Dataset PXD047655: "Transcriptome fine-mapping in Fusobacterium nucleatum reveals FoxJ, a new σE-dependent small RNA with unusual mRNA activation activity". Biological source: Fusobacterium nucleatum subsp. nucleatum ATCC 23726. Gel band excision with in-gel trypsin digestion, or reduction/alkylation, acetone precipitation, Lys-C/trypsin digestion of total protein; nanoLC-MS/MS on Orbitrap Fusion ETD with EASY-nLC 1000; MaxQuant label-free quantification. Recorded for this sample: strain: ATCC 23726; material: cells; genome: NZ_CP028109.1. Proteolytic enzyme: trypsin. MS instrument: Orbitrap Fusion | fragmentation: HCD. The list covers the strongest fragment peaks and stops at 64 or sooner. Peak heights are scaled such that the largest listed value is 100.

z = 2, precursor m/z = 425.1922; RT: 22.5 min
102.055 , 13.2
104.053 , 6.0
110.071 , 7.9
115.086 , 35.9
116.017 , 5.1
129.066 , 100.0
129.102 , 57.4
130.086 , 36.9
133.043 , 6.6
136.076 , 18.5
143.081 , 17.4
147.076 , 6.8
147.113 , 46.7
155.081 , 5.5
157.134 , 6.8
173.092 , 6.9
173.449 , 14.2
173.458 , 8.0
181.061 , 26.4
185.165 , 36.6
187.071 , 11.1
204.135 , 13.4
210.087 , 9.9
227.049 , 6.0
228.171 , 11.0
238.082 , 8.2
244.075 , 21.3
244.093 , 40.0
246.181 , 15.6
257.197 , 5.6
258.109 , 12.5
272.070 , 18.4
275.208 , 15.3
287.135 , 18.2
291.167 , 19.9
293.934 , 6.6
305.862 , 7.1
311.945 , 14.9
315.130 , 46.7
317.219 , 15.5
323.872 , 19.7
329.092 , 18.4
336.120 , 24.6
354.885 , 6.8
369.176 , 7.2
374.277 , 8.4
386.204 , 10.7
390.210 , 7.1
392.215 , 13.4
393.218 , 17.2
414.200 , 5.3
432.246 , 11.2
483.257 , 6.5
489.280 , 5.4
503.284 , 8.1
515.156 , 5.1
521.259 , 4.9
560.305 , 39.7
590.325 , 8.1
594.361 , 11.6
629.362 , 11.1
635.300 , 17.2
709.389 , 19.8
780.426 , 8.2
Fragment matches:
* 147.113 = y1 +K
* 246.181 = y2 +V
* 317.219 = y3 +A
* 432.246 = y4 +D
* 503.284 = y5 +A
* 560.305 = y6 +G
* 129.102 = y1-18
* 130.086 = y1-17
* 228.171 = y2-18
* 272.070 = b2-18
* 329.092 = b3-18
* 515.156 = b5-18
* 102.055 = a1
* 244.093 = internal GAD
* 258.109 = internal ADA
* 315.130 = internal GADA
* 133.043 = Imm-C(cam)
Assignment: EC(+57.02)GADAVK
Certainty: almost certain, 99%
Modifications: carbamidomethylation on C2
Molecular formula: C33H56N10O14S
Error: +0.0 ppm
Explained intensity: 37%
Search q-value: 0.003
Protein match: Pseudaminic acid synthase (pseI, D5RFF8)
Location: 197-204
Order not shown by the fragments: E1-C2
Probably co-isolated: LVNETSGK (2+), giving y2 204.135, y3 291.167, y4 392.215, y5 521.259, y6 635.300